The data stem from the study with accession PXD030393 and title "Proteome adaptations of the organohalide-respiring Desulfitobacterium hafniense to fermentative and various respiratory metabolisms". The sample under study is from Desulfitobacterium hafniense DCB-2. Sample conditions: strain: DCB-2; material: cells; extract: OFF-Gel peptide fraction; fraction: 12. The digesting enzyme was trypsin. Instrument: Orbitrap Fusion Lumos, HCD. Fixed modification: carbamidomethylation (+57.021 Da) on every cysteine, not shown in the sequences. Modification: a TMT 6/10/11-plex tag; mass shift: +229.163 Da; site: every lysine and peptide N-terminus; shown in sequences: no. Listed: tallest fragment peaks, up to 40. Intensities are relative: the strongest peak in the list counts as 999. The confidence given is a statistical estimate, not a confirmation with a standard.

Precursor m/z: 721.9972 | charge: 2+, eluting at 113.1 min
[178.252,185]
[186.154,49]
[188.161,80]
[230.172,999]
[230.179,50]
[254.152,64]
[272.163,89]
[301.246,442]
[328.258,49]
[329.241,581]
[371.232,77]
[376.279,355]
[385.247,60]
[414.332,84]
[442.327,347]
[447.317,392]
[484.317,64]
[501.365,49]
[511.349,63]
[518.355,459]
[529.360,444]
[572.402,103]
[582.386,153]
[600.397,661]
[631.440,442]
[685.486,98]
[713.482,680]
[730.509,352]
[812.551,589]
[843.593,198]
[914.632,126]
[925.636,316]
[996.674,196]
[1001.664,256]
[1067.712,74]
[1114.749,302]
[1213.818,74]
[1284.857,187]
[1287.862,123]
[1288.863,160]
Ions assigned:
m/z 230.172: whole tag
m/z 254.152: internal LSA-H2O
m/z 272.163: internal LSA
m/z 301.246: a_1
m/z 329.241: b_1
m/z 371.232: internal SAIV
m/z 376.279: y_1
m/z 385.247: internal LSAI
m/z 414.332: a_2
m/z 442.327: b_2
m/z 447.317: y_2
m/z 501.365: a_3
m/z 511.349: b_3-H2O
m/z 518.355: y_3
m/z 529.360: b_3
m/z 572.402: a_4
m/z 582.386: b_4-H2O
m/z 600.397: b_4
m/z 631.440: y_4
m/z 685.486: a_5
m/z 713.482: b_5
m/z 730.509: y_5
m/z 812.551: b_6
m/z 843.593: y_6
m/z 914.632: y_7
m/z 925.636: b_7
m/z 996.674: b_8
m/z 1001.664: y_8
m/z 1067.712: b_9
m/z 1114.749: y_9
Putative peptide: VLSAIVLAAK, probability 99%
PTMs: only the fixed ones
Formula: C62[13C]8H125N13[15N]2O16
Explained intensity: 90%
Bond coverage: 9 of 9
Source protein: Putative ComF operon protein (Dhaf_3069, B8G031)
Protein positions: 71-80
Neutral mass: 1441.980 Da
Residues the ladder does not order: none